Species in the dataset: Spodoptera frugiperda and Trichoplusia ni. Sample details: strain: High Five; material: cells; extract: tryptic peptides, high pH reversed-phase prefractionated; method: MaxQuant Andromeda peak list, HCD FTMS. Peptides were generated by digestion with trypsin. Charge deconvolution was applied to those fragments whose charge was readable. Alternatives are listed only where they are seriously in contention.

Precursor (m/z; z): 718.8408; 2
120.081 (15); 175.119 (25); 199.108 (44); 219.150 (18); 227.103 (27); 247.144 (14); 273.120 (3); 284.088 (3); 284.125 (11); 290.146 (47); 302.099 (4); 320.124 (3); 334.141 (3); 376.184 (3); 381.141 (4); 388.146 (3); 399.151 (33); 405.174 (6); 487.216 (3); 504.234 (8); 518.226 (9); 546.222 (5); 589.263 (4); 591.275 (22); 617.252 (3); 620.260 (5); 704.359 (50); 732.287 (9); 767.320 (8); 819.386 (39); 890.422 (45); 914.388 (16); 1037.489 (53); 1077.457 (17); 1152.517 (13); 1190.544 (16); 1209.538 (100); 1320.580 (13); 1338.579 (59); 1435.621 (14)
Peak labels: 120.08 F immonium, 219.15 a2, 247.14 b2, 376.18 y3, 487.22 y4-H2O, 620.26 y5, 767.32 y6, 914.39 y7, 1077.46 y8, 1190.54 y9
Putative peptide: FVIYFFDENDK
Certainty: 0.90
Mods: none
Calculated monoisotopic mass: 1435.6660 Da
Share of listed intensity explained: 15%
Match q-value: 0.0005
Species: Trichoplusia ni
Stretches of unproven order: F1-V2, D7-E8, N9-K11